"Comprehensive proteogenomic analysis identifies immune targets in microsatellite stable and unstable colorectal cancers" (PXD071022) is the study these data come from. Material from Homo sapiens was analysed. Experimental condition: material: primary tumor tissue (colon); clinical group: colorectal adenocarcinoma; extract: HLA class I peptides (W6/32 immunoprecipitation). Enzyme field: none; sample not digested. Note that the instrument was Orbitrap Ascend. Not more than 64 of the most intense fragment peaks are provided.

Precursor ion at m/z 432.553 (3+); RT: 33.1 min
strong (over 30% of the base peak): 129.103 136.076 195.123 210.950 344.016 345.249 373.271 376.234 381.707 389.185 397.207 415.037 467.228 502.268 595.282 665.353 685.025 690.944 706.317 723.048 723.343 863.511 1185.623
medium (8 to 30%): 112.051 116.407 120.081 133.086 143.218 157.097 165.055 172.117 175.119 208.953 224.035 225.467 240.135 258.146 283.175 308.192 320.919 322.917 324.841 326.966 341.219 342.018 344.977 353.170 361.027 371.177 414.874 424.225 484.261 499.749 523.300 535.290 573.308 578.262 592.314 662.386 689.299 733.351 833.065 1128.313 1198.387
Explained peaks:
467.23  y3
595.28  y4
723.34  y5
258.15  b2
389.19  b3
502.27  b4
573.31  b5
578.26  y4-NH3
706.32  y5-NH3
353.17  y5-H2O++
240.14  b2-H2O
371.18  b3-H2O
484.26  b4-H2O
136.08  imm. Y
Ranked matches:
- KEMIAQQREY: confident
Modifications: none | Formula: C55H90N16O18S | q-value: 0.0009 | Source protein: Survival of motor neuron-related-splicing factor 30 (SMNDC1, O75940) | Residues: 143-152 | Order not shown by the fragments: K1-E2, R8-Y10